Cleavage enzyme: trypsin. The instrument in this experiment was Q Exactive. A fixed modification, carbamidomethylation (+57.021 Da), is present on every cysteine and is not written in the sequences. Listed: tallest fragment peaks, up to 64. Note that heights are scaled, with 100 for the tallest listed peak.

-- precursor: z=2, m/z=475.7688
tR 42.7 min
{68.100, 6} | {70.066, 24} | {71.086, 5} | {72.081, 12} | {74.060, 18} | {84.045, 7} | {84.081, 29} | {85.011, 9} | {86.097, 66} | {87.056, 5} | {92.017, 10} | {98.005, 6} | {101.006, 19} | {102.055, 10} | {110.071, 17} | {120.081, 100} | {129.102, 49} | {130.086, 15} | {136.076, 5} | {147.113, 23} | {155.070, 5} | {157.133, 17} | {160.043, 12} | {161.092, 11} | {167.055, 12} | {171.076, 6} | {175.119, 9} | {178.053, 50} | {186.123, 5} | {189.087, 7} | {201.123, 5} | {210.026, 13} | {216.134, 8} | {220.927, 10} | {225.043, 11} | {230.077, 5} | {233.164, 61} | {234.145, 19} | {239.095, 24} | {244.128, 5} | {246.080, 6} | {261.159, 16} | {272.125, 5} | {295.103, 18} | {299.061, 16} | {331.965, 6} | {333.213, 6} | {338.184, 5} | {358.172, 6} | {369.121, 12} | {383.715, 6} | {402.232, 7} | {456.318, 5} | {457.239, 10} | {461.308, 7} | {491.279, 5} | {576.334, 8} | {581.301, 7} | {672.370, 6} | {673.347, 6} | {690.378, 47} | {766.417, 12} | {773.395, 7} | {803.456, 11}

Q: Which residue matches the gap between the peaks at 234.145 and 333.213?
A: The gap amounts to 99.068; the matching residue is valine (V) at residue mass 99.068.

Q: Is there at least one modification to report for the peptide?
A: Nope.

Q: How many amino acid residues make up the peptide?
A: 8 residues.

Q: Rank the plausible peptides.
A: FLNDKVSK
Conf.: 99%
Not ruled out: none in contention

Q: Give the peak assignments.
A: {"Imm-V": 72.081, "Imm-K-NH3": 84.081, "Imm-L/I": 86.097, "Imm-N": 87.056, "Imm-F": 120.081, "y1-H2O": 129.102, "y1-NH3": 130.086, "y1": 147.113, "y2-H2O": 216.134, "int. ND": 230.077, "a2": 233.164, "y2": 234.145, "int. DK": 244.128, "b2": 261.159, "y3": 333.213, "b3-NH3": 358.172, "y7^2+": 402.232, "int. NDKV": 457.239, "y4": 461.308, "y5": 576.334, "y6-H2O": 672.370, "y6-NH3": 673.347, "y6": 690.378, "y7": 803.456}